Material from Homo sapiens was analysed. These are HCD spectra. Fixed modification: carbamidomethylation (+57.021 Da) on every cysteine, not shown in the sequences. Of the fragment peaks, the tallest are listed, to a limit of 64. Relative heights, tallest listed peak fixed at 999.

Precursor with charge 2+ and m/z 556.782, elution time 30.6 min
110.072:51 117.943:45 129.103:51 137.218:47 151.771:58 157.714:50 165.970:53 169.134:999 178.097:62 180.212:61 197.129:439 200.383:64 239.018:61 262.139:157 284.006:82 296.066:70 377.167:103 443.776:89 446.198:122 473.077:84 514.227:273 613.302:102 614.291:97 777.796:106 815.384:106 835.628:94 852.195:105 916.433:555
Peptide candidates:
  PVTTTVHDDK (99%)
Modifications: none
Elemental formula: C47H77N13O18
Matched intensity: 68%
Source protein: 3-ketoacyl-CoA thiolase, peroxisomal (ACAA1, P09110)
Order not fixed by the main ion series: P1-V2, D9-K10
What each peak is: 110.072 = immonium H, 129.103 = y1-H2O, 169.134 = a2, 197.129 = b2, 262.139 = y2, 377.167 = y3, 514.227 = y4, 613.302 = y5, 815.384 = y7, 916.433 = y8